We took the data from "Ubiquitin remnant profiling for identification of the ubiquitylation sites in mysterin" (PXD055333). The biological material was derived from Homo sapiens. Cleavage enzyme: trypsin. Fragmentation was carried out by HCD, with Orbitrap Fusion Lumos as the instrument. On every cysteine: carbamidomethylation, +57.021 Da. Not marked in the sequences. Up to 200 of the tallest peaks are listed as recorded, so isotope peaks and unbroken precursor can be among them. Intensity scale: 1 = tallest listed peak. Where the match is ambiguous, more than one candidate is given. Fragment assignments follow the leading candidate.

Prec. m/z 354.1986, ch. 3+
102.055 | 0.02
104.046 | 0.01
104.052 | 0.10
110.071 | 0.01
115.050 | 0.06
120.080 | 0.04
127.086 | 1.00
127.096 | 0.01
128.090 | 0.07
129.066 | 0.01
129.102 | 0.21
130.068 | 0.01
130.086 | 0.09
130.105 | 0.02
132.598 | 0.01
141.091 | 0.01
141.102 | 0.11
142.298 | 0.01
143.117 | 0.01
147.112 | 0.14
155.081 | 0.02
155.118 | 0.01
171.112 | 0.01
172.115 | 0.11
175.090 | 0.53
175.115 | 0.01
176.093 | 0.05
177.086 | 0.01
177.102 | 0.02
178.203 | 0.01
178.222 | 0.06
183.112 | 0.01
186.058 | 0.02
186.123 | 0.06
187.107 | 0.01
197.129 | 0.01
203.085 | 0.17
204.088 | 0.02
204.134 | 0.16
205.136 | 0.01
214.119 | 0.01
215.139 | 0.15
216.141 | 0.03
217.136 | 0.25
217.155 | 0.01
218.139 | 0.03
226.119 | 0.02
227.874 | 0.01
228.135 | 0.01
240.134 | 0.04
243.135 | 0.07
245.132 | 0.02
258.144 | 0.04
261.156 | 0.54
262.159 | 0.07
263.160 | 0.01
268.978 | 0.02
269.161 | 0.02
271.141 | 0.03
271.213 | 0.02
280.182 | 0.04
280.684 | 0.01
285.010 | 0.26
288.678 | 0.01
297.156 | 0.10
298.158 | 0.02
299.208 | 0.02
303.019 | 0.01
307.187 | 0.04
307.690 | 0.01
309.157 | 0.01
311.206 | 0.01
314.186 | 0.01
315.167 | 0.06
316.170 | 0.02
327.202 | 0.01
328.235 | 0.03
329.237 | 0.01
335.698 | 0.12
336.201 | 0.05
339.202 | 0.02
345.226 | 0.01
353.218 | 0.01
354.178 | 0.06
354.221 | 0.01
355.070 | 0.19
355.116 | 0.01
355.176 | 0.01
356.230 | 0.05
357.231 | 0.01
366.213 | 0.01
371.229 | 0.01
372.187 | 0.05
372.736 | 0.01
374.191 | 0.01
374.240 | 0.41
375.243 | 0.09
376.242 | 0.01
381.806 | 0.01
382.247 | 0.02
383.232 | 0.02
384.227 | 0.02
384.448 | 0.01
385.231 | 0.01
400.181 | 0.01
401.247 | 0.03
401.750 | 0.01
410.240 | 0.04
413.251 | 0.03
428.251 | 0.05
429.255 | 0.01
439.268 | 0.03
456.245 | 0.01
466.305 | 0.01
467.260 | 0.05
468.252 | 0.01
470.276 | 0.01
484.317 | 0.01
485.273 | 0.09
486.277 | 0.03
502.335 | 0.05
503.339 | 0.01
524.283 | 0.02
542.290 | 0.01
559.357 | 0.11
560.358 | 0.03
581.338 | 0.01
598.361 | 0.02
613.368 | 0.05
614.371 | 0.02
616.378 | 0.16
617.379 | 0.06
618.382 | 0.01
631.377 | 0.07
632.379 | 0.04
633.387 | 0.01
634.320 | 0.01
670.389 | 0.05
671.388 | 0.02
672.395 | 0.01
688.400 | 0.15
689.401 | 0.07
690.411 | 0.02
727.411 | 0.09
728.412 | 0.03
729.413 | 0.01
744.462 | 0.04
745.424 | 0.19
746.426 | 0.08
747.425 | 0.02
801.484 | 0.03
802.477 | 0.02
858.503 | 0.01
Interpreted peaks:
102.055 → imm. E
104.052 → imm. M
129.102 → y1-18
130.086 → y1-17
130.105 → y1-18 iso1
147.112 → y1
175.090 → a2
176.093 → a2 iso1
186.123 → y2-18
187.107 → y2-17
203.085 → b2
204.088 → b2 iso1
204.134 → y2
205.136 → y2 iso1
228.135 → int. LGG
261.156 → y3
262.159 → y3 iso1
263.160 → y3 iso2
356.230 → y4-18
357.231 → y4-18 iso1
374.240 → y4
375.243 → y4 iso1
413.251 → int. K(+114.04)LG
467.260 → int. IEK(+114.04)-18
485.273 → int. IEK(+114.04)
486.277 → int. IEK(+114.04) iso1
542.290 → int. EK(+114.04)LG
616.378 → y5
617.379 → y5 iso1
618.382 → y5 iso2
727.411 → y6-18
728.412 → y6-18 iso1
729.413 → y6-18 iso2
745.424 → y6
746.426 → y6 iso1
747.425 → y6 iso2
858.503 → y7
Possible sequences:
1. AMIEK(+114.04)LGGK [0.99]
Modified residues: a diglycine remnant of ubiquitin on K5; Precursor mass error: -0.7 ppm; Cleavages seen: 7 of 8; Neutral mass: 1059.574 Da